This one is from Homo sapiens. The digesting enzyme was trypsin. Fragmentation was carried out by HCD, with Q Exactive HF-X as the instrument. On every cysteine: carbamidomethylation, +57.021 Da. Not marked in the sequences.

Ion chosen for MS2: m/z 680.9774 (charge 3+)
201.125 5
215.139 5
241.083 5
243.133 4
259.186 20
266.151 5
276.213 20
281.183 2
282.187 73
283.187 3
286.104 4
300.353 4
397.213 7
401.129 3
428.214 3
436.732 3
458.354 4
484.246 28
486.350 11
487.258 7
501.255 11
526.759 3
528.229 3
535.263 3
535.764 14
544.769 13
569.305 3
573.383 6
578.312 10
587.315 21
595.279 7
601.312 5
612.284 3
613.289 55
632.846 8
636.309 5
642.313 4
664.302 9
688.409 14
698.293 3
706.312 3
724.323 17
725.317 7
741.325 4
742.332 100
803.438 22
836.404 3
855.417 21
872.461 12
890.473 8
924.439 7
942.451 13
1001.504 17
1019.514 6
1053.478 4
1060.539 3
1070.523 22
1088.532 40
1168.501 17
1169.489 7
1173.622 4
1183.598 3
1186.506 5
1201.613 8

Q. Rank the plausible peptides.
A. LR(+6.02)PISDDS(+79.97)ESIEESDTR(+6.02) (0.99)

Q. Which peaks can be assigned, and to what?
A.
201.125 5 int IS
215.139 5 int IE-CO
241.083 5 ?
243.133 4 int IE
259.186 20 b2-NH3
266.151 5 ?
276.213 20 b2
281.183 2 ?
282.187 73 y2
283.187 3 ?
286.104 4 ?
300.353 4 ?
397.213 7 y3
401.129 3 ?
428.214 3 y7^2
436.732 3 b8-H3PO4^2
458.354 4 a4
484.246 28 y4
486.350 11 b4
487.258 7 ?
501.255 11 b9-H3PO4^2
526.759 3 ?
528.229 3 int PISDD
535.263 3 ?
535.764 14 ?
544.769 13 b10-H3PO4^2
569.305 3 ?
573.383 6 b5
578.312 10 ?
587.315 21 ?
595.279 7 y5-H2O
601.312 5 b11-H3PO4^2
612.284 3 ?
613.289 55 y5
632.846 8 ?
636.309 5 ?
642.313 4 ?
664.302 9 ?
688.409 14 b6
698.293 3 ?
706.312 3 b12-NH3^2
724.323 17 y6-H2O
725.317 7 ?
741.325 4 ?
742.332 100 y6
803.438 22 b7
836.404 3 ?
855.417 21 y7
872.461 12 b8-H3PO4
890.473 8 ?
924.439 7 y8-H2O
942.451 13 y8
1001.504 17 b9-H3PO4
1019.514 6 ?
1053.478 4 y9-H2O
1060.539 3 ?
1070.523 22 ?
1088.532 40 b10-H3PO4
1168.501 17 b10-H2O
1169.489 7 b10-NH3
1173.622 4 ?
1183.598 3 ?
1186.506 5 b10
1201.613 8 b11-H3PO4

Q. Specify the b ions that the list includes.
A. b2, b4, b5, b6, b7 and b10.

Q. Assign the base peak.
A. Assignment for m/z 742.332: y6, i.e. the last 6 residues (EESDTR), charge 1+.

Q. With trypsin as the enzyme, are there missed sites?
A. No site was missed.

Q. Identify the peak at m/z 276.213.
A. The signal at m/z 276.213 is annotated b2: the first 2 residues (LR), charge 1+.